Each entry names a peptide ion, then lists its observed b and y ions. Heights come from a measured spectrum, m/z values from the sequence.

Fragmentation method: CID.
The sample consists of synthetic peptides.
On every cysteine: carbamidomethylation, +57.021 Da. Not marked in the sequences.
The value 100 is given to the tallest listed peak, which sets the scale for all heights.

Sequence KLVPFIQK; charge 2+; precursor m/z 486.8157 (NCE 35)
147.113, 3 [y1]; 242.186, 7 [b2]; 275.171, 4 [y2]; 316.692, 2 [y5(2+)]; 341.255, 29 [b3]; 366.226, 3 [y6(2+)]
388.255, 5 [y3]; 413.763, 5 [b7(2+)]; 422.768, 2 [y7(2+)]; 438.307, 2 [b4]; 535.324, 2 [y4]; 585.376, 4 [b5]
632.377, 100 [y5]; 698.460, 9 [b6]; 731.445, 52 [y6]; 826.519, 9 [b7]; 844.529, 56 [y7]

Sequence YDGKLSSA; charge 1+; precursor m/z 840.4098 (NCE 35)
279.098, 1 [b2]; 336.119, 4 [b3]; 464.214, 41 [b4]; 505.298, 5 [y5]; 562.320, 66 [y6]; 577.298, 100 [b5]
664.330, 79 [b6]; 677.346, 2 [y7]; 751.362, 88 [b7]

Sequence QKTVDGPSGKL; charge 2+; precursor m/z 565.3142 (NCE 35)
260.197, 4 [y2]; 358.208, 8 [b3]; 435.719, 4 [b9(2+)]; 457.277, 25 [b4]; 499.767, 54 [b10(2+)]; 501.303, 21 [y5]
558.325, 100 [y6]; 572.304, 21 [b5]; 673.352, 33 [y7]; 772.420, 38 [y8]; 813.410, 8 [b8]; 870.432, 25 [b9]
873.468, 17 [y9]

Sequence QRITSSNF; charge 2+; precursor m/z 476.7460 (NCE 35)
166.086, 27 [y1]; 280.129, 22 [y2]; 285.167, 13 [b2]; 367.161, 16 [y3]; 394.206, 80 [b7(2+)]; 398.251, 16 [b3]
412.717, 7 [y7(2+)]; 454.193, 100 [y4]; 499.299, 31 [b4]; 555.241, 11 [y5]; 586.331, 18 [b5]; 668.325, 18 [y6]
673.363, 29 [b6]; 787.406, 47 [b7]

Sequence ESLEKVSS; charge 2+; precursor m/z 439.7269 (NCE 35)
193.082, 59 [y2]; 217.082, 4 [b2]; 292.150, 12 [y3]; 294.155, 14 [b5(2+)]; 330.166, 1 [b3]; 331.690, 19 [y6(2+)]
375.206, 6 [y7(2+)]; 387.206, 3 [b7(2+)]; 420.245, 100 [y4]; 459.209, 3 [b4]; 549.288, 29 [y5]; 587.304, 1 [b5]
662.372, 14 [y6]; 686.372, 7 [b6]; 749.404, 1 [y7]; 773.404, 4 [b7]

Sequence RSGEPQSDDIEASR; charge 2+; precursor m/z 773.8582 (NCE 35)
244.140, 1 [b2]; 262.151, 1 [y2]; 301.162, 3 [b3]; 333.188, 20 [y3]; 403.188, 1 [y7(2+)]; 430.204, 34 [b4]
462.231, 2 [y4]; 543.247, 3 [b10(2+)]; 559.260, 3 [y10(2+)]; 575.315, 86 [y5]; 607.768, 2 [b11(2+)]; 643.286, 2 [b12(2+)]
655.316, 6 [b6]; 686.802, 2 [b13(2+)]; 690.342, 53 [y6]; 742.348, 5 [b7]; 805.369, 3 [y7]; 857.375, 53 [b8]
892.401, 5 [y8]; 972.402, 100 [b9]; 1085.486, 8 [b10]; 1117.512, 61 [y10]; 1214.528, 29 [b11]; 1246.555, 1 [y11]
1285.566, 6 [b12]; 1303.576, 6 [y12]; 1372.598, 8 [b13]; 1390.608, 9 [y13]

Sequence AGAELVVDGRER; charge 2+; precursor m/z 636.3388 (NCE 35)
200.103, 2 [b3]; 304.162, 4 [y2]; 329.146, 10 [b4]; 366.193, 3 [y6(2+)]; 415.728, 12 [y7(2+)]; 442.230, 20 [b5]
460.263, 4 [y3]; 472.270, 44 [y8(2+)]; 484.762, 4 [b10(2+)]; 517.284, 100 [y4]; 536.791, 5 [y9(2+)]; 541.298, 32 [b6]
549.283, 7 [b11(2+)]; 572.309, 19 [y10(2+)]; 600.820, 13 [y11(2+)]; 640.366, 3 [b7]; 731.379, 6 [y6]; 755.393, 20 [b8]
812.415, 11 [b9]; 830.448, 3 [y7]; 943.532, 2 [y8]; 968.516, 5 [b10]; 1097.559, 22 [b11]

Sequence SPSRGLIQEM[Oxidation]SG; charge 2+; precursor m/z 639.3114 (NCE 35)
310.107, 8 [y3]; 420.240, 1 [b8(2+)]; 428.225, 10 [b4]; 439.149, 11 [y4]; 485.247, 8 [b5]; 503.753, 2 [y9(2+)]
547.269, 6 [y10(2+)]; 558.279, 63 [b10(2+)]; 567.208, 43 [y5]; 595.795, 8 [y11(2+)]; 598.331, 37 [b6]; 601.795, 27 [b11(2+)]
680.292, 12 [y6]; 711.415, 100 [b7]; 793.376, 2 [y7]; 839.473, 44 [b8]; 850.398, 3 [y8]; 968.516, 26 [b9]
1006.499, 2 [y9]; 1093.531, 4 [y10]; 1115.551, 4 [b10]

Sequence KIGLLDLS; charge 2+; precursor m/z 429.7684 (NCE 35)
219.134, 11 [y2]; 242.186, 8 [b2]; 299.208, 5 [b3]; 320.705, 2 [b6(2+)]; 334.161, 15 [y3]; 377.247, 33 [b7(2+)]
412.292, 39 [b4]; 447.245, 18 [y4]; 525.376, 43 [b5]; 560.329, 2 [y5]; 617.350, 10 [y6]; 640.403, 43 [b6]
753.487, 100 [b7]

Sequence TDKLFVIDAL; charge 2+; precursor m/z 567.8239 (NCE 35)
203.139, 11 [y2]; 217.082, 6 [b2]; 318.166, 36 [y3]; 345.177, 8 [b3]; 352.703, 3 [b6(2+)]; 409.245, 3 [b7(2+)]
431.250, 41 [y4]; 458.261, 23 [b4]; 466.758, 13 [b8(2+)]; 502.277, 100 [b9(2+)]; 517.300, 3 [y9(2+)]; 530.318, 32 [y5]
605.329, 39 [b5]; 677.387, 15 [y6]; 704.398, 56 [b6]; 790.471, 7 [y7]; 817.482, 99 [b7]; 918.566, 12 [y8]
932.509, 23 [b8]; 1003.546, 27 [b9]

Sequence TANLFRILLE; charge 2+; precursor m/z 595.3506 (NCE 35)
261.145, 37 [y2]; 287.135, 6 [b3]; 374.229, 5 [y3]; 400.219, 9 [b4]; 408.740, 2 [b7(2+)]; 465.282, 32 [b8(2+)]
487.313, 8 [y4]; 509.308, 13 [y8(2+)]; 521.824, 83 [b9(2+)]; 544.827, 2 [y9(2+)]; 547.287, 8 [b5]; 643.414, 12 [y5]
703.389, 10 [b6]; 790.482, 30 [y6]; 816.473, 16 [b7]; 903.566, 6 [y7]; 929.557, 100 [b8]; 1017.609, 16 [y8]
1042.641, 31 [b9]

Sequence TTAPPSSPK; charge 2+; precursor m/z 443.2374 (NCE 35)
147.113, 7 [y1]; 203.103, 33 [b2]; 244.166, 5 [y2]; 258.145, 1 [y5(2+)]; 274.140, 11 [b3]; 306.671, 21 [y6(2+)]
331.198, 2 [y3]; 342.190, 23 [y7(2+)]; 371.193, 8 [b4]; 392.714, 8 [y8(2+)]; 418.230, 14 [y4]; 468.245, 4 [b5]
515.282, 19 [y5]; 555.277, 5 [b6]; 612.335, 94 [y6]; 642.309, 3 [b7]; 683.372, 100 [y7]; 739.362, 3 [b8]
784.420, 1 [y8]

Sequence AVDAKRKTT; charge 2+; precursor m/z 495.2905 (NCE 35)
171.113, 13 [b2]; 221.113, 2 [y2]; 243.140, 1 [b5(2+)]; 253.158, 3 [y4(2+)]; 286.140, 16 [b3]; 317.206, 3 [y5(2+)]
349.208, 11 [y3]; 352.724, 77 [y6(2+)]; 357.177, 9 [b4]; 385.238, 62 [b7(2+)]; 410.238, 100 [y7(2+)]; 435.761, 60 [b8(2+)]
459.772, 33 [y8(2+)]; 485.272, 38 [b5]; 505.309, 20 [y4]; 633.404, 18 [y5]; 641.373, 14 [b6]; 704.441, 24 [y6]
769.468, 12 [b7]; 819.468, 49 [y7]; 870.516, 4 [b8]